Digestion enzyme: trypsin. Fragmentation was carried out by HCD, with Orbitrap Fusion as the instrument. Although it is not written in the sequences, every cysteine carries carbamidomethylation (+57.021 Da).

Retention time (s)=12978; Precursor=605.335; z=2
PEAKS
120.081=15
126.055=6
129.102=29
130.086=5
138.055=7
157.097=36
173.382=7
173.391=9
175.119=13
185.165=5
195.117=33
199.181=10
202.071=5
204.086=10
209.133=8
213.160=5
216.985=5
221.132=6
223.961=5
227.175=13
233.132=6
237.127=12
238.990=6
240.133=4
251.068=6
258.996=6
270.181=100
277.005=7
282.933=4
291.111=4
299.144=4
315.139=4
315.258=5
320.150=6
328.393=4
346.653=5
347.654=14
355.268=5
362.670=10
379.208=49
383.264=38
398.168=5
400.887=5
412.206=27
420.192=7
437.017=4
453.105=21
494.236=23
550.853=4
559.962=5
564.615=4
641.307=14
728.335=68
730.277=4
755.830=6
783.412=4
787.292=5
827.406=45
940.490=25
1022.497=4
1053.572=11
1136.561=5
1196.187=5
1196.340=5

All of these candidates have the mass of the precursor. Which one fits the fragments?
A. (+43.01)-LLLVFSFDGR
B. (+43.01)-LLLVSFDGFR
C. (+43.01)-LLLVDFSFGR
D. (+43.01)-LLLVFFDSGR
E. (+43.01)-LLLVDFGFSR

B, that is, (+43.01)-LLLVSFDGFR.

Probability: 90%
Fragment matches:
| m/z | ion |
|---|---|
| 270.181 | b(2) |
| 728.335 | y(6) |
| 379.208 | y(3) |
| 827.406 | y(7) |
| 383.264 | b(3) |
| 157.097 | b(1) |
| 129.102 | a(1) |
| 940.490 | y(8) |
| 494.236 | y(4) |
| 120.081 | immonium F |
| 641.307 | y(5) |
| 175.119 | y(1) |
| 227.175 | LL internal |
| 1053.572 | y(9) |
| 199.181 | LL-CO internal |
| 355.268 | a(3) |
| 213.160 | LV internal |
| 185.165 | LV-CO internal |